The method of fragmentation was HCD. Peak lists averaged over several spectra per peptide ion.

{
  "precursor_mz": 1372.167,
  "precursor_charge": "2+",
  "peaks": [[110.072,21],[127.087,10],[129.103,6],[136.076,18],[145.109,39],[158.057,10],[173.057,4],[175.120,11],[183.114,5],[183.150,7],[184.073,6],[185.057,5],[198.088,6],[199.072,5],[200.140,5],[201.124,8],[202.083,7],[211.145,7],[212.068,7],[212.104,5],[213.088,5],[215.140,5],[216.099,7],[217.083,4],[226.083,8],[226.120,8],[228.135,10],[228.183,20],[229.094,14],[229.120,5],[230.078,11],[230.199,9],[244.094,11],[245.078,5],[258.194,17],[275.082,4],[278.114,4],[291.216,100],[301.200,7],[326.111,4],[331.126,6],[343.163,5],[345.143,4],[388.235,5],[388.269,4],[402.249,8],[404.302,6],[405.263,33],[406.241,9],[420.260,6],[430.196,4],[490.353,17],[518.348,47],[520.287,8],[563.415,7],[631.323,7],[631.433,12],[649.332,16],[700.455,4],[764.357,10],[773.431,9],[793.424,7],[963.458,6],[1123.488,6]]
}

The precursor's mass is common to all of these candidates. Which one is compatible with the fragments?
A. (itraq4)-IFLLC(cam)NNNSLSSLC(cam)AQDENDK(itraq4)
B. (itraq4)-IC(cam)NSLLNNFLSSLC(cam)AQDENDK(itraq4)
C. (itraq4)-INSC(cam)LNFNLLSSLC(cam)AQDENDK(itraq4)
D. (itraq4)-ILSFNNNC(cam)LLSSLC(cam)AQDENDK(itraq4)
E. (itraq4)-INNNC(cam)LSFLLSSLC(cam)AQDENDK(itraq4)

A, peptide (itraq4)-IFLLC(cam)NNNSLSSLC(cam)AQDENDK(itraq4).

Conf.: very high
Marked peaks: intact tag = 145.109, internal-SL-H2O = 183.114, internal-NS-H2O = 184.073, internal-SL = 201.124, internal-NS = 202.083, internal-QD-CO = 216.099, internal-DE-CO = 217.083, internal-NN = 229.094, internal-ND = 230.078, a1 = 230.199, internal-QD = 244.094, internal-DE = 245.078, b1 = 258.194, internal-C(cam)N = 275.082, y1 = 291.216, y2-H2O = 388.235, b2 = 405.263, y2 = 406.241, a3 = 490.353, b3 = 518.348, y3 = 520.287, y4-H2O = 631.323, b4 = 631.433, y4 = 649.332, y5 = 764.357, y7 = 963.458, y8 = 1123.488